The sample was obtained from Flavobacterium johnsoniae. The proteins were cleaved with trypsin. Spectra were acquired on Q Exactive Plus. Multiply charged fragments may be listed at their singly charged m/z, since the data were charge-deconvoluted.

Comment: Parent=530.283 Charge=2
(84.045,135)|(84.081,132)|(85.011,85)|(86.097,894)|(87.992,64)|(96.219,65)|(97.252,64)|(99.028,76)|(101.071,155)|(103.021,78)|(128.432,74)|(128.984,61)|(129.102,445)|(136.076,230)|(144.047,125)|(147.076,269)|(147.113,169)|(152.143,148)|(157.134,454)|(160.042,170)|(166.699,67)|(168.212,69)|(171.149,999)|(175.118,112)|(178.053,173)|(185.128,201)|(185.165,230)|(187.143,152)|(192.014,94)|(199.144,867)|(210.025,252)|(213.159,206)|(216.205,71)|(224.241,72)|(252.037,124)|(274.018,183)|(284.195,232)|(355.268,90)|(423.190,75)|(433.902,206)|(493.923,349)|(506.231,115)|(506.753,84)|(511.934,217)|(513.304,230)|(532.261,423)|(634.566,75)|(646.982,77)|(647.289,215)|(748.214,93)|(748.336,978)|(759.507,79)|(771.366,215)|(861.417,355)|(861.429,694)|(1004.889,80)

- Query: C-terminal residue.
  Residue: arginine (R).

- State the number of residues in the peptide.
  The peptide is 9 residues long.

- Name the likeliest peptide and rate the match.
  VVLTDYHGR
Assignment confidence: near certain, 99%

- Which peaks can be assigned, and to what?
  {"y1": 175.118, "y4": 532.261, "y5": 647.289, "y6": 748.336, "y7": 861.417, "b2": 199.144, "a2": 171.149, "int(VL-CO)": 185.165, "int(VL)": 213.159, "imm(L/I)": 86.097, "imm(Y)": 136.076}